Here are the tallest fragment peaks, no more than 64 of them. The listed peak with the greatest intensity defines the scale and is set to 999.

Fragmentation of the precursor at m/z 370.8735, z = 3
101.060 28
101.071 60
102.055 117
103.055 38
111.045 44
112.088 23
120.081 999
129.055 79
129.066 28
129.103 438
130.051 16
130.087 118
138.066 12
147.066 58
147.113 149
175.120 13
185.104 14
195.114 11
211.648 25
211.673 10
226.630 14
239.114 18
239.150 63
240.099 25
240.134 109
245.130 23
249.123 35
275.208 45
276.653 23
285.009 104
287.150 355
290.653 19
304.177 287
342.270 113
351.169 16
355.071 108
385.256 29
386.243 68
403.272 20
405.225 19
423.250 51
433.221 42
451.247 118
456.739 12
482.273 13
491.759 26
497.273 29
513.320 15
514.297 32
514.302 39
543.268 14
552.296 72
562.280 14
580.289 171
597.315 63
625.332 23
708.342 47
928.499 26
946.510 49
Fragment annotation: 101.071 is imm(Q) | 102.055 is imm(E) | 112.088 is imm(R-NH3) | 120.081 is imm(F) | 129.103 is y1-H2O | 130.087 is y1-NH3 | 147.113 is y1 | 275.208 is y2 | 287.150 is b2-NH3 | 304.177 is b2 | 385.256 is y3-H2O | 386.243 is y3-NH3 | 403.272 is y3 | 423.250 is a3 | 433.221 is int(RFE) | 451.247 is b3 | 482.273 is y7²⁺ | 514.297 is y4-NH3 | 552.296 is a4 | 562.280 is b4-H2O | 580.289 is b4 | 708.342 is b5 | 946.510 is y7-NH3
Proposed sequence: FRFEQQKK
How sure: 99%
Mods: none
Calculated mass: 1109.5982 Da
Mass error: +0.4 ppm
Cleavages seen: 7 of 7
Protein: Translation initiation factor IF-3 (infC, P55872)
Species: Bacillus subtilis
Measured neutral mass: 1109.599 Da

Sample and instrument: The sample was taken from Bacillus subtilis subsp. subtilis str. 168. Recorded for this sample: strain: 168. Digestion of the proteins employed trypsin. For these measurements the instrument was Q Exactive.